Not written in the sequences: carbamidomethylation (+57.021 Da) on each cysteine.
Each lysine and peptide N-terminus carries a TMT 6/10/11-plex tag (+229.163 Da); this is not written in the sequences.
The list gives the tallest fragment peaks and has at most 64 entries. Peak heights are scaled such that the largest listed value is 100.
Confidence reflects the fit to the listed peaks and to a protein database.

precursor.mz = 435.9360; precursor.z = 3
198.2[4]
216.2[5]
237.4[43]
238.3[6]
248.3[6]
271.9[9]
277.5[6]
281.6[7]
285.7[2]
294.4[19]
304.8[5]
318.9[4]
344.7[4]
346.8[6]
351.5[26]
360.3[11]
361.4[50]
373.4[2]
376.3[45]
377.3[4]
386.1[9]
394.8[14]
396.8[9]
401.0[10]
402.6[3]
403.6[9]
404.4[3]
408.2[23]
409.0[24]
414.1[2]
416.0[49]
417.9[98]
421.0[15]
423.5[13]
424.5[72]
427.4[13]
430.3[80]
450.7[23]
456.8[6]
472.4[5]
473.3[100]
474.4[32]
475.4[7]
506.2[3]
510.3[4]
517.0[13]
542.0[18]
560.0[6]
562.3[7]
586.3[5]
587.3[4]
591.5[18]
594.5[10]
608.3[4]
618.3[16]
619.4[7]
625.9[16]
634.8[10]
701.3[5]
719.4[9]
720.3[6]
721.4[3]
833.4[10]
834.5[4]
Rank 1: MILDEVK
Estimated probability: 70%
Other candidates: LFGATNPK (5%)
Different peptides fit this precursor.
Observed mass: 1304.786 Da
Interpreted peaks for the first candidate: 376.3 is y1, 719.4 is y4, 360.3 is y4^2+, 473.3 is y6^2+, 361.4 is b1, 416.0 is b5^2+, 430.3 is parent-18^3+, 377.3 is y1 isotope, 720.3 is y4 isotope

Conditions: The sample derives from Homo sapiens. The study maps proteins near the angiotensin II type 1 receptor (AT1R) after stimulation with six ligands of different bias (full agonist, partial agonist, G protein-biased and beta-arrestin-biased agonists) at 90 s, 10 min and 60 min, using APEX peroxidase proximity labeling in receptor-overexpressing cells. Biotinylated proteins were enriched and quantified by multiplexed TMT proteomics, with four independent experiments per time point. Sample conditions: material: cells (streptavidin-enriched proximity-labeled proteins); genotype: doxycycline-inducible AT1R-APEX overexpression; extract: biotin-streptavidin enrichment; method: TMT multiplexed labeling, Orbitrap. Proteins were cut into peptides with trypsin. Precursors were fragmented using CID. Fragments were measured at unit resolution, so match them within 0.5 m/z.